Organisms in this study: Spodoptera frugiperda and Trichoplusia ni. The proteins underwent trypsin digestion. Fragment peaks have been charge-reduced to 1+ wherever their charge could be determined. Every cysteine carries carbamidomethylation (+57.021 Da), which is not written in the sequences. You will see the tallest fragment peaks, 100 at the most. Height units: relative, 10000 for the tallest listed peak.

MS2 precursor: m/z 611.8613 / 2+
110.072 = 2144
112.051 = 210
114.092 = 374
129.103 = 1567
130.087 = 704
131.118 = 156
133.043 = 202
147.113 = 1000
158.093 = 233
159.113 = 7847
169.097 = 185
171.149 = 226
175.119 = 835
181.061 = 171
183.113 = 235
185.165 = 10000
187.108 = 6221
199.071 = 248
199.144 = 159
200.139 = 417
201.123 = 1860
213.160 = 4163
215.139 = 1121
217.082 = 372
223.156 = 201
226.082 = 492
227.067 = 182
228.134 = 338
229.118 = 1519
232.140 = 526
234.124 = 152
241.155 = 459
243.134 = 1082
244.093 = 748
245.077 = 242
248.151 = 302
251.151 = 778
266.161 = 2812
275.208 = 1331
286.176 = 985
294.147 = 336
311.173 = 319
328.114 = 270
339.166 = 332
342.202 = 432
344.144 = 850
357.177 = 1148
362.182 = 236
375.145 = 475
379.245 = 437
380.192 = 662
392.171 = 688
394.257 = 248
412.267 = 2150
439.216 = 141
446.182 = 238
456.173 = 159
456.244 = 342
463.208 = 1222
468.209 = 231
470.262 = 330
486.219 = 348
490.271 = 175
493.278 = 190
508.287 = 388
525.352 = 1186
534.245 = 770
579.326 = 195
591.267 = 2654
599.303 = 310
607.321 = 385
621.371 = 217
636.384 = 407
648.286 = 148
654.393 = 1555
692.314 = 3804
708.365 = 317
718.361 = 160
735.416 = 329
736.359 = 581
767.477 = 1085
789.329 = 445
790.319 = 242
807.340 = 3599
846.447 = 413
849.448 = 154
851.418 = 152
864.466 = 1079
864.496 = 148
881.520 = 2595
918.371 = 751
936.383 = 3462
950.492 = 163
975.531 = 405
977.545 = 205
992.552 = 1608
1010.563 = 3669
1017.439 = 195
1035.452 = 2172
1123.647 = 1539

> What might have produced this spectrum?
{"VLENIELHKK": "99%"}

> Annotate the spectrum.
147.113 (y1), 275.208 (y2), 412.267 (y3), 525.352 (y4), 654.393 (y5), 767.477 (y6), 881.520 (y7), 1010.563 (y8), 1123.647 (y9), 213.160 (b2), 342.202 (b3), 456.244 (b4), 129.103 (y1-H2O), 130.087 (y1-NH3), 394.257 (y3-H2O), 636.384 (y5-H2O), 864.496 (y7-NH3), 992.552 (y8-H2O), 439.216 (b4-NH3), 185.165 (a2), 339.166 (internal LEN-H2O), 357.177 (internal LEN), 362.182 (internal ELH-H2O), 379.245 (internal LHK), 380.192 (internal ELH), 470.262 (internal LENI), 486.219 (internal ENIE), 493.278 (internal IELH), 508.287 (internal ELHK), 110.072 (H immonium)

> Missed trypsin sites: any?
Yes, 1: after K9.